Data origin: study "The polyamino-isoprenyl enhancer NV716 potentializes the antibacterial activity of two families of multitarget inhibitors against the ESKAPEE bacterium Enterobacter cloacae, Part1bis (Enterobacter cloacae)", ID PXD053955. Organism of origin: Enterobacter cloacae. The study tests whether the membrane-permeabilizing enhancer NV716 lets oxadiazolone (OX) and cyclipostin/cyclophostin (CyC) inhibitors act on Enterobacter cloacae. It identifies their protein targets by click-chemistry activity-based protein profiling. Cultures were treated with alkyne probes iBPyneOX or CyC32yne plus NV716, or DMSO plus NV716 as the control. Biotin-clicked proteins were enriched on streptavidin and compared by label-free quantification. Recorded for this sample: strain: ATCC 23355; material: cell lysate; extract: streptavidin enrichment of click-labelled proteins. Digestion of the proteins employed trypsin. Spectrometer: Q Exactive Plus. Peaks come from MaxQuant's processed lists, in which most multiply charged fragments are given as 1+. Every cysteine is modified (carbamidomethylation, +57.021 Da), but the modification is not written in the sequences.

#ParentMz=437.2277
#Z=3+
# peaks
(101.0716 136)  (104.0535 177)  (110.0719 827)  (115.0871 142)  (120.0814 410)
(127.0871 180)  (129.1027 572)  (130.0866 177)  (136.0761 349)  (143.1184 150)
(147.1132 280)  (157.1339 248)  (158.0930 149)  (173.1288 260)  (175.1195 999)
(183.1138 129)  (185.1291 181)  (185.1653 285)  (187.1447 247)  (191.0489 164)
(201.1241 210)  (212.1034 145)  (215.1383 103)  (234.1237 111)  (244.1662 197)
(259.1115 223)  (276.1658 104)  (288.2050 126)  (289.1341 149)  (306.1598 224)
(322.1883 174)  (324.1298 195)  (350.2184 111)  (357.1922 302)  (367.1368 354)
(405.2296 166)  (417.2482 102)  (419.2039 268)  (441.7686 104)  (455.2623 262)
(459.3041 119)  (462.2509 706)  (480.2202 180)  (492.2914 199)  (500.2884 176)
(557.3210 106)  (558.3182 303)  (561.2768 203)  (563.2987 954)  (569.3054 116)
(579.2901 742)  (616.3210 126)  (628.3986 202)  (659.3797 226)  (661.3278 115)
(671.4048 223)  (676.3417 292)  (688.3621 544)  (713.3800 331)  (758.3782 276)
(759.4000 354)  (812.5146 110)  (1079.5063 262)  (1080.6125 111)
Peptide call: VLHNDPATGVMR (0.99)
Calculated mass: 1308.6609 Da; Precursor mass error: +0.3 ppm; Intensity explained: 45%; Bond coverage: 8 of 11; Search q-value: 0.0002; Residues the ladder does not order: V1-H3, N4-D5
Assignments: 104.05 is immonium M, 110.07 is immonium H, 158.09 is y1-17, 175.12 is y1, 185.17 is a2, 289.13 is y2-17, 306.16 is y2, 350.22 is b3, 357.19 is y7-18(2+), 367.14 is internal-HND, 405.23 is y3, 462.25 is y4, 480.22 is internal-LHND, 561.28 is b5-18, 563.30 is y5, 579.29 is b5, 616.32 is y6-18, 676.34 is b6, 713.38 is y7-18, 1079.51 is y10-18